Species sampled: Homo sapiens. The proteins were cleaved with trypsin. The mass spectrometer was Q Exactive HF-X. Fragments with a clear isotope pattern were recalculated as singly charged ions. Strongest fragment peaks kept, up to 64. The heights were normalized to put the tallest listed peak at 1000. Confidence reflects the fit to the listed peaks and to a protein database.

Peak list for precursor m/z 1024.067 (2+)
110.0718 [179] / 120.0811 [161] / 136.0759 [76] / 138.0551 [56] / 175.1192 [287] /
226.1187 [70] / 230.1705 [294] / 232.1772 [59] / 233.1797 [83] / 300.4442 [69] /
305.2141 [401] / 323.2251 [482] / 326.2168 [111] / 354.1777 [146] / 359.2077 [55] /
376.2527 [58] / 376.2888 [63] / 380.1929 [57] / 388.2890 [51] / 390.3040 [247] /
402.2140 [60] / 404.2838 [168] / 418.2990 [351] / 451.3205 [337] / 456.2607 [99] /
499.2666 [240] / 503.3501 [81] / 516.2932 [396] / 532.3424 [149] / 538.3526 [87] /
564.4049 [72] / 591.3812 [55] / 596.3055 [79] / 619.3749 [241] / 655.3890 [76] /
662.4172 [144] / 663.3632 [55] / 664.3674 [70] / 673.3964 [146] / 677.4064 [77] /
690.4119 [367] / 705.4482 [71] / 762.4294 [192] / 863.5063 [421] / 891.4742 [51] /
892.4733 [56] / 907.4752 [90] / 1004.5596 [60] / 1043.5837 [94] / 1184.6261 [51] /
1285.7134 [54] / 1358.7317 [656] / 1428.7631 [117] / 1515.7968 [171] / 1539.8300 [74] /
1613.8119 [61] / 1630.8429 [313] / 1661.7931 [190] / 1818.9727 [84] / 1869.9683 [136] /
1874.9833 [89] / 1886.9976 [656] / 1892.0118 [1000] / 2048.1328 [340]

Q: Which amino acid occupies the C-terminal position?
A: It is arginine (R).

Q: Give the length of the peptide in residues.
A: Number of residues: 15.

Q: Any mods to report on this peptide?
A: Yes, modified as follows: a TMTpro tag on the N-terminus.

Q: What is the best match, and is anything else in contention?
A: [TMTpro]-INSAPQQIEVFPPFR
Probability: 99%
Competing matches: none

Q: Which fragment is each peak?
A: 120.0811: immonium F | 175.1192: y1 | 305.2141: intact tag | 354.1777: int(PQQ) | 390.3040: a1 | 402.2140: y3-NH3 | 418.2990: b1 | 499.2666: y4-NH3 | 516.2932: y4 | 532.3424: b2 | 591.3812: a3 | 596.3055: int(PQQIE) | 619.3749: b3 | 662.4172: a4 | 663.3632: y5 | 690.4119: b4 | 762.4294: y6 | 891.4742: y7 | 892.4733: y7 13C | 1004.5596: y8 | 1043.5837: b7 | 1285.7134: b9 | 1428.7631: y12 | 1515.7968: y13

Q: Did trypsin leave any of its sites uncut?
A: Zero missed sites.

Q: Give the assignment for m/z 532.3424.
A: For m/z 532.3424, the assignment is b2: the first 2 residues (IN), charge 1+.

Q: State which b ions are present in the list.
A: b1, b2, b3, b4, b7 and b9.

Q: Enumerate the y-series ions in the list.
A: y1, y4, y5, y6, y7, y8, y12 and y13.